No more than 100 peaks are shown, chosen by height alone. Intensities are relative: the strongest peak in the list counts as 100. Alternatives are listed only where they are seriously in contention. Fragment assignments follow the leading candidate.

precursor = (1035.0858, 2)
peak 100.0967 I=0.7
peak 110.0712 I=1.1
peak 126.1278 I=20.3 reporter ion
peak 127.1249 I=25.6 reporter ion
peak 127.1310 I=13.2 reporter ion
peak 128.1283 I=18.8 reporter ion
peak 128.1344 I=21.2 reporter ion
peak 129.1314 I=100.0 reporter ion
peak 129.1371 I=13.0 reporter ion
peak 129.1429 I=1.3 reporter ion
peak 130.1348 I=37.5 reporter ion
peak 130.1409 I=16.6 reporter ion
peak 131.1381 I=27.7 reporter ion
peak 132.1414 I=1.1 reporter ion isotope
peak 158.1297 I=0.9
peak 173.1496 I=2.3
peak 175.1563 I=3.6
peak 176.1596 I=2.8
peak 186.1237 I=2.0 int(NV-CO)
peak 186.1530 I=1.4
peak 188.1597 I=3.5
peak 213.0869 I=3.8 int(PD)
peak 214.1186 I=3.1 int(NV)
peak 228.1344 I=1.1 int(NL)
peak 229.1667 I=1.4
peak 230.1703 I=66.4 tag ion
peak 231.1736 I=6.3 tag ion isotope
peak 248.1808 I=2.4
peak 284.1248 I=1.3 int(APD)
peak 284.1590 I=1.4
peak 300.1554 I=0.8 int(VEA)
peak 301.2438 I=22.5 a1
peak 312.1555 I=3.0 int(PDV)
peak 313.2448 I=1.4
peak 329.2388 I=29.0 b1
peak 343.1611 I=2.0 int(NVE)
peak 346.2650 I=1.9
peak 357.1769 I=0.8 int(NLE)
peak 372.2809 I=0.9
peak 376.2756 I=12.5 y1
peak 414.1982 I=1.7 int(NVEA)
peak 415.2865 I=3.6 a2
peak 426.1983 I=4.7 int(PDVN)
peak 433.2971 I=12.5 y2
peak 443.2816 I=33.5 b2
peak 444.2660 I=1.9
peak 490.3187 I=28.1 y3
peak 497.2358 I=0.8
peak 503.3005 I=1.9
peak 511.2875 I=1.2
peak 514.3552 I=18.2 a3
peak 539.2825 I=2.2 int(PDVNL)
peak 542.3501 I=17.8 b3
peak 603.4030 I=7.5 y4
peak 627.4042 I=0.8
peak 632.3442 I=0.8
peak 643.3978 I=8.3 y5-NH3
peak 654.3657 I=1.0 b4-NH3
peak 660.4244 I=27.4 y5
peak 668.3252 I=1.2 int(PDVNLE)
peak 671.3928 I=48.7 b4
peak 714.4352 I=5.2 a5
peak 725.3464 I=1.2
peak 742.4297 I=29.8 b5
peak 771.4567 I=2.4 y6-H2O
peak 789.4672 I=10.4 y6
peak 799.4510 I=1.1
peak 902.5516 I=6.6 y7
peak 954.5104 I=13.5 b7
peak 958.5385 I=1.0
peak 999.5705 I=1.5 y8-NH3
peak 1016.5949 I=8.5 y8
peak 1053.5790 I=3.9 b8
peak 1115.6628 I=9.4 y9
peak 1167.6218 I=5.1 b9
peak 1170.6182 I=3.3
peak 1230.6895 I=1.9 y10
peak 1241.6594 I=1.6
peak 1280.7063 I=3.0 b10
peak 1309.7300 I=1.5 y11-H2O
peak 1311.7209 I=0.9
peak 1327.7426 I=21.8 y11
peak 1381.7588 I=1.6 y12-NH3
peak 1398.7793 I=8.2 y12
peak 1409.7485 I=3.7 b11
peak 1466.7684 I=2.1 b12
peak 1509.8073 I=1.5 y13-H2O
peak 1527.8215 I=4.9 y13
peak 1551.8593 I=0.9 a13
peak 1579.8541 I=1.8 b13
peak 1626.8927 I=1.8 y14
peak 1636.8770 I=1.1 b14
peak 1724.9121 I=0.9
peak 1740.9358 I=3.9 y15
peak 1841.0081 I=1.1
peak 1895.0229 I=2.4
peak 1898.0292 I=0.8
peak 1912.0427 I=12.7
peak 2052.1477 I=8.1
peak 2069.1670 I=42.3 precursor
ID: [+229.1629]-VNVEAPDVNLEGLGGK[+229.1629] (99%)
Molecular formula: C85[13C]8H155N21[15N]2O29 | Theoretical neutral mass: 2068.1570 Da | Share of listed intensity explained: 93% | Bonds covered: 15 of 15 | Taxon: Homo sapiens

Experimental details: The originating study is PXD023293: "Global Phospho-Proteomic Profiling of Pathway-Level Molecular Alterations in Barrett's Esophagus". The biological source of the sample is Homo sapiens. Recorded for this sample: material: esophageal biopsy; multiplexed: Barrett's esophagus, paired adjacent normal and non-Barrett's control biopsies. Protein digestion was performed with trypsin. Acquired on Q Exactive HF-X. Where isotope peaks gave a fragment's charge, it was converted to its singly charged m/z.